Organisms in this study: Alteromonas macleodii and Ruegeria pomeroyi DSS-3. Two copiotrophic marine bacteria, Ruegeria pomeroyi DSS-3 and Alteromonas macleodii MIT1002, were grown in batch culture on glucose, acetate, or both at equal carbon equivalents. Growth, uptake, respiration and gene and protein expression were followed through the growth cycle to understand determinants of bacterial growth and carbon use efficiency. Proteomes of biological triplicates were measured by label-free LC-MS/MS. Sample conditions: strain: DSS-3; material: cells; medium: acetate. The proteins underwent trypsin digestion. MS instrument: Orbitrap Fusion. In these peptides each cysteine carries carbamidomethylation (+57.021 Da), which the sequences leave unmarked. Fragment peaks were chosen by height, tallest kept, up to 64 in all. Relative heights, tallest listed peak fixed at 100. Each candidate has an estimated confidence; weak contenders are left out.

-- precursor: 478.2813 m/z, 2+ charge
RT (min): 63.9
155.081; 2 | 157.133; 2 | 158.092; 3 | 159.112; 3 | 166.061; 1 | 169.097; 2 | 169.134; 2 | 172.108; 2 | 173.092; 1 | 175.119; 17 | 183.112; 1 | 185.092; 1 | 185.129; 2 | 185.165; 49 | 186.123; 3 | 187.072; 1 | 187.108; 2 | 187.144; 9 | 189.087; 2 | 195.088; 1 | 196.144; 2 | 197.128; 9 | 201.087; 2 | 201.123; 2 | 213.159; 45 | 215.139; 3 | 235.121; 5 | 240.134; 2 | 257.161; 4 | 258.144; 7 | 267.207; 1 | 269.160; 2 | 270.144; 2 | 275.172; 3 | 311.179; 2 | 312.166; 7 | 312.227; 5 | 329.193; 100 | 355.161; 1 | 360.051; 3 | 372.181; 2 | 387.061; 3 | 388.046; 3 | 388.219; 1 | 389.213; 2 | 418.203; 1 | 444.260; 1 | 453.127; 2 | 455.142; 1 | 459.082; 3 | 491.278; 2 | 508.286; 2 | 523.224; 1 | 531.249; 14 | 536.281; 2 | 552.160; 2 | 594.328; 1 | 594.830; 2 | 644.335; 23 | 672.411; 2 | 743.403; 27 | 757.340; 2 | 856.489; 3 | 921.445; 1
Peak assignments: 175.119 -> y1 +R; 329.193 -> y3 +PG; 531.249 -> y5 +SD; 644.335 -> y6 +L; 743.403 -> y7 +V; 856.489 -> y8 +L; 213.159 -> b2 +VL; 312.227 -> b3 +V; 158.092 -> y1-NH3; 312.166 -> y3-NH3; 185.165 -> a2; 155.081 -> internal-PG; 183.112 -> internal-LS-H2O; 201.123 -> internal-LS
Rank 1: VLVLSDPGR
Certainty: 0.99
Modified residues: none; Chemical formula: C42H74N12O13; Error: -1.9 ppm; Share of listed intensity explained: 71%; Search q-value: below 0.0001; Protein: Gentisate 1,2-dioxygenase (gtdA-1, Q5LM74); Position in protein: 74-82; Protein's organism: Ruegeria pomeroyi; Order not fixed by the main ion series: S5-D6, P7-G8